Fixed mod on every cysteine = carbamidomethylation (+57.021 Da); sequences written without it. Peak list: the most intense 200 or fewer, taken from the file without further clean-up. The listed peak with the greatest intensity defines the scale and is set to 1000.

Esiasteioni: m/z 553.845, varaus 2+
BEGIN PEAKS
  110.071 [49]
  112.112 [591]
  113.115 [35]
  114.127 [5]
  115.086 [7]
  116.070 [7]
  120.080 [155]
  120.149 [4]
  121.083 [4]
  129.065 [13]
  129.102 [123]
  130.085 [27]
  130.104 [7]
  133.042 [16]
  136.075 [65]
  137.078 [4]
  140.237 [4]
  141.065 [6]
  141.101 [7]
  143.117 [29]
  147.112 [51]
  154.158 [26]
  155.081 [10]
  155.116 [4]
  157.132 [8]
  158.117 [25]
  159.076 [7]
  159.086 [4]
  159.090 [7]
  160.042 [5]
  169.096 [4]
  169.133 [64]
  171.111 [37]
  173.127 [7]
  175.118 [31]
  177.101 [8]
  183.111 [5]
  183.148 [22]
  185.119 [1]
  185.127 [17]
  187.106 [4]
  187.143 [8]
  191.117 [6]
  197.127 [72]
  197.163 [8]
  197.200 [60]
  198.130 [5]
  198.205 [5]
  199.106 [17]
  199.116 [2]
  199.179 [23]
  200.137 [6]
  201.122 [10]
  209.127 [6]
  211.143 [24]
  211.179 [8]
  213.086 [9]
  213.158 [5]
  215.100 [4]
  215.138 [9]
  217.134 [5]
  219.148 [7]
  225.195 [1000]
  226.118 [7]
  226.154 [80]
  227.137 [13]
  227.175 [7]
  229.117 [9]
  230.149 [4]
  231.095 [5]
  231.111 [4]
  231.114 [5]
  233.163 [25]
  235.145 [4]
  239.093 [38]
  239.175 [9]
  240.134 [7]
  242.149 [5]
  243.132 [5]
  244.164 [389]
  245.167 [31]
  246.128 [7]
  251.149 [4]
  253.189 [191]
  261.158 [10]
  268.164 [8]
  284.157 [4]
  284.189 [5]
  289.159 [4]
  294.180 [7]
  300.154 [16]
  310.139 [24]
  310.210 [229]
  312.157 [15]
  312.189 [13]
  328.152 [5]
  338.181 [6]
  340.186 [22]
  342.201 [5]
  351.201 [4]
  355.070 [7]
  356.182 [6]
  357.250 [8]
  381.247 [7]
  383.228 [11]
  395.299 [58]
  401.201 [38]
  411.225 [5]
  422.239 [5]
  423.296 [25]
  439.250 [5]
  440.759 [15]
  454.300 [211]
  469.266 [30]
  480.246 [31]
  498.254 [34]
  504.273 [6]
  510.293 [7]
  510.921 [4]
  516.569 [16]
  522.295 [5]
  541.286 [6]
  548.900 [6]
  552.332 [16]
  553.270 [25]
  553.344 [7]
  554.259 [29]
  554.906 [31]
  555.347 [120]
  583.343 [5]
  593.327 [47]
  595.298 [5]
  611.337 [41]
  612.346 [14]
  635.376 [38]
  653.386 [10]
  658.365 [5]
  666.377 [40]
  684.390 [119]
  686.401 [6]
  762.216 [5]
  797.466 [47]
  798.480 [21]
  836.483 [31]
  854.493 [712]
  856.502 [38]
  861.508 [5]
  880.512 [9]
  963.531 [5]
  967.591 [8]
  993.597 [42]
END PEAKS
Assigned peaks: 147.112: y1 | 244.164: y2 | 357.250: y3 | 454.300: y4 | 684.390: y6 | 797.466: y7 | 854.493: y8 | 253.189: b2 | 310.210: b3 | 423.296: b4 | 653.386: b6 | 129.102: y1-18 | 130.085: y1-17 | 226.154: y2-18 | 227.137: y2-17 | 666.377: y6-18 | 836.483: y8-18 | 635.376: b6-18 | 112.112: a1 | 225.195: a2 | 395.299: a4 | 143.117: int. LG-28 | 171.111: int. LG | 183.148: int. PL-28 | 199.106: int. TP | 211.143: int. PL | 213.086: int. ET-18 | 215.138: int. IE-28 | 231.095: int. ET | 243.132: int. IE | 294.180: int. TPL-18 | 300.154: int. GIE | 312.189: int. TPL | 401.201: int. GIET | 113.115: a1 iso1 | 130.104: y1-18 iso1 | 245.167: y2 iso1
Candidate: [+26.0157]-LLGIETPLPK
Confidence: 0.60
Next best: other, 0.40
Measured neutral mass: 1105.675 Da

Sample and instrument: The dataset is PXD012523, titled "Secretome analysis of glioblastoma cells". The sample was obtained from Homo sapiens. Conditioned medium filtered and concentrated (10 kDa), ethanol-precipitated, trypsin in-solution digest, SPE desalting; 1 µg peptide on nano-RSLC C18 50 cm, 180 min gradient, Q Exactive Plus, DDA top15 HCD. Sample conditions: strain: LN308 glioblastoma cell line; material: conditioned medium (secretome); medium: serum-free DMEM; extract: ethanol-precipitated proteins, tryptic digest. Peptides were generated by digestion with trypsin.